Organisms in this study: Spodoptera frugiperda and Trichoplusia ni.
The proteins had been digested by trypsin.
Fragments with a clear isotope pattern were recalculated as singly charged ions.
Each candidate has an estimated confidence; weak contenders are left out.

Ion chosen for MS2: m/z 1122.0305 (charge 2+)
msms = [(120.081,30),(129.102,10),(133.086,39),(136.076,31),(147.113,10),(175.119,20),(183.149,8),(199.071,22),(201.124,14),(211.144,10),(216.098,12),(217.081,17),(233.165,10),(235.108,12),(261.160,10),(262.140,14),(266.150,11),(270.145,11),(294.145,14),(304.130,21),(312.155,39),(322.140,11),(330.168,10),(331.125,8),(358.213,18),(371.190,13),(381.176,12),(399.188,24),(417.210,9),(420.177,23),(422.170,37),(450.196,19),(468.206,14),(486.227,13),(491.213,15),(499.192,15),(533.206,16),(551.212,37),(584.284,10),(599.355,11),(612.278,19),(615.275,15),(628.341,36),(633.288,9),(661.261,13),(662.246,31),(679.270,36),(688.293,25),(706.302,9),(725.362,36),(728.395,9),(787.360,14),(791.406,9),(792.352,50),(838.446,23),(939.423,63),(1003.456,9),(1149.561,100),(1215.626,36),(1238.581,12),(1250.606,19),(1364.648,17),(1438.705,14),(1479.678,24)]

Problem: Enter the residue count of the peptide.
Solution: Length: 19 residues.

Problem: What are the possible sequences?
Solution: ESLSSFLDNTPIFLQEC[+57.0215]DK
Estimated confidence: 99%

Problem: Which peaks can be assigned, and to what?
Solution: 1149.56 is y(9), 939.42 is y(7), 792.35 is y(6), 312.16 is b(3)-H2O, 551.21 is y(4), 422.17 is y(3), 679.27 is y(5), 662.25 is y(5)-NH3, 120.08 is immonium F, 1479.68 is y(12), 399.19 is b(4)-H2O, 199.07 is b(2)-H2O, 304.13 is int(SSF-H2O), 1250.61 is y(10), 358.21 is int(PIF), 217.08 is b(2), 1364.65 is y(11), 533.21 is y(4)-H2O, 262.14 is y(2), 201.12 is int(SL), 661.26 is y(5)-H2O, 371.19 is int(LQE), 216.10 is int(NT), 235.11 is int(SF), 599.36 is int(PIFLQ), 322.14 is int(SSF), 233.17 is int(FL-CO), 147.11 is y(1), 261.16 is int(FL), 330.17 is b(3), 129.10 is y(1)-H2O, 211.14 is int(PI), 728.40 is int(PIFLQE), 633.29 is b(6)-H2O, 183.15 is int(PI-CO), 331.13 is int(DNT)

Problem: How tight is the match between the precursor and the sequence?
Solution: A theoretical m/z of 1122.0305 puts the error at 0.0 ppm.